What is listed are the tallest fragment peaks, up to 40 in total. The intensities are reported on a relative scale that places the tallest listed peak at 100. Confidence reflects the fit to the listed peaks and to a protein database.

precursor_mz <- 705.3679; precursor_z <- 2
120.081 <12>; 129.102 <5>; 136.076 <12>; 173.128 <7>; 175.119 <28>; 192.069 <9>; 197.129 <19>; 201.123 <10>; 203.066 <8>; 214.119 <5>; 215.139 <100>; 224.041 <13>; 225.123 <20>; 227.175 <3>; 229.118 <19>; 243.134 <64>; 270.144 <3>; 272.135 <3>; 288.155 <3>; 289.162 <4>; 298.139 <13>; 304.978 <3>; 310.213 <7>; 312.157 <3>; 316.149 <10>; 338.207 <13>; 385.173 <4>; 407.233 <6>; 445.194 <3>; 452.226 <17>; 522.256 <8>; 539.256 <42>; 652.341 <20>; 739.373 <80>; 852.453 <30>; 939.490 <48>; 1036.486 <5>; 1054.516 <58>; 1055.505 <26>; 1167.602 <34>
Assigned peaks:
- y1, 175.119
- y2, 289.162
- y3, 452.226
- y4, 539.256
- y5, 652.341
- y6, 739.373
- y7, 852.453
- y8, 939.490
- y9, 1054.516
- y10, 1167.602
- b2, 243.134
- y2-NH3, 272.135
- b2-H2O, 225.123
- b3-H2O, 338.207
- a2, 215.139
- internal-SL-CO, 173.128
- internal-SL, 201.123
- internal-DS, 203.066
- internal-LI, 227.175
- internal-ID, 229.118
- internal-SLS-H2O, 270.144
- internal-SLS, 288.155
- internal-IDS-H2O, 298.139
- internal-IDS, 316.149
- imm Y, 136.076
Candidate peptides:
1) ELIDSLSLSYNR | 99%
Molecular formula: C61H100N16O22
Precursor mass error: +1.0 ppm
Matched intensity: 84%
Cleavages seen: 10 of 11
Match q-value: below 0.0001
Protein: ATP synthase gamma chain (atpG, P37810)
Neutral mass: 1408.721 Da
Order not fixed by the main ion series: E1-L2

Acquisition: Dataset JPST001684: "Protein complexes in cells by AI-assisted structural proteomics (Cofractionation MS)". The sample is from Bacillus subtilis subsp. subtilis str. 168. Recorded for this sample: strain: 168. Proteins were subjected to digestion with trypsin. Spectrometer: Q Exactive.